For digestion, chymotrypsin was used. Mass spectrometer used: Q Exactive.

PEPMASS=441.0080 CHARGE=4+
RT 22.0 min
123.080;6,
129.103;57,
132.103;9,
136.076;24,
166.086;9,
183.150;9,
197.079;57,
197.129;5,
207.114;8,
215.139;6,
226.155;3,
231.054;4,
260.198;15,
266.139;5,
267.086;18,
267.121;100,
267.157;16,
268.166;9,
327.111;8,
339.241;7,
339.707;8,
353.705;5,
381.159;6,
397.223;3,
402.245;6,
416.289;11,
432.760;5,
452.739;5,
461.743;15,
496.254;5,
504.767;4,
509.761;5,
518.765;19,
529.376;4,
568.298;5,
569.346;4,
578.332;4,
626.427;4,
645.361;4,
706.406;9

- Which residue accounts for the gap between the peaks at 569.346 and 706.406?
  Difference 137.060, in line with histidine (H) (residue mass 137.059).

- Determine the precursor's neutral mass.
  That works out to 1760.003 Da: (m/z − 1.00728) × 4.

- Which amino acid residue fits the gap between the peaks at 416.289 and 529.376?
  A residue mass of 113.084, that of leucine or isoleucine (L/I), matches the observed gap of 113.087.

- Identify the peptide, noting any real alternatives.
  IRIEGHTDNVPIGVKL - firm

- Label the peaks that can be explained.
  {"y1": 132.10, "y2": 260.20, "int(PIG)": 268.17, "b6++": 353.71, "y4": 416.29, "b8-H2O++": 452.74, "b8++": 461.74, "b9-H2O++": 509.76, "b9++": 518.77, "y5": 529.38, "b10++": 568.30, "b5": 569.35, "y6": 626.43, "b6": 706.41}